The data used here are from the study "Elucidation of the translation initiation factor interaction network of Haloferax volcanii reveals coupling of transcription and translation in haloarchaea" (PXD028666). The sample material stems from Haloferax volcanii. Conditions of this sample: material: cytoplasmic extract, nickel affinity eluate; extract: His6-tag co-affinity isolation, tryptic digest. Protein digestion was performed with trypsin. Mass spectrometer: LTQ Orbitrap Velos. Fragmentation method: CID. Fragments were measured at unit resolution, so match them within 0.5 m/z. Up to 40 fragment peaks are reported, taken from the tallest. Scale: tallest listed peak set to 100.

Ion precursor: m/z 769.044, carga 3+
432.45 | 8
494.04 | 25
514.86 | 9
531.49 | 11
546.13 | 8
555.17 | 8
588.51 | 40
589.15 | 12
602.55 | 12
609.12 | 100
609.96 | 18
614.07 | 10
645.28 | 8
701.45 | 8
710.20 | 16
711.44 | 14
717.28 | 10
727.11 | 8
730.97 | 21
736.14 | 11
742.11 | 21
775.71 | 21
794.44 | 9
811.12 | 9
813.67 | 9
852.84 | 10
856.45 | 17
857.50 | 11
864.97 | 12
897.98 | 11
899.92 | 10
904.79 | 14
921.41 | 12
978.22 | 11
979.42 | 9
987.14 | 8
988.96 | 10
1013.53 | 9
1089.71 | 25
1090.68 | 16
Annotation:
m/z 432.45: y(4)
m/z 531.49: y(5) +V
m/z 494.04: y(9)^2
m/z 609.12: y(11)^2 +TE
m/z 710.20: y(13)^2 +SD
m/z 775.71: y(14)^2 +M
m/z 588.51: y(16)^3 +GR
m/z 717.28: b(13)^2
m/z 856.45: y(8)-NH3
m/z 1013.53: b(19)-H2O^2
m/z 857.50: y(8)-NH3+i
Peptide: ALNEDGRMSDTELGERVGLSR
Assignment confidence: 90%
PTMs: none; Elemental formula: C92H157N31O36S; Calculated monoisotopic mass: 2304.1128 Da; Explained intensity: 44%; Bond coverage: 8 of 20; Taxon: Haloferax volcanii; Observed mass: 2304.110 Da; Order not fixed by the main ion series: A1-D5, G6-R7, S9-D10, T11-E12, G14-R16, G18-R21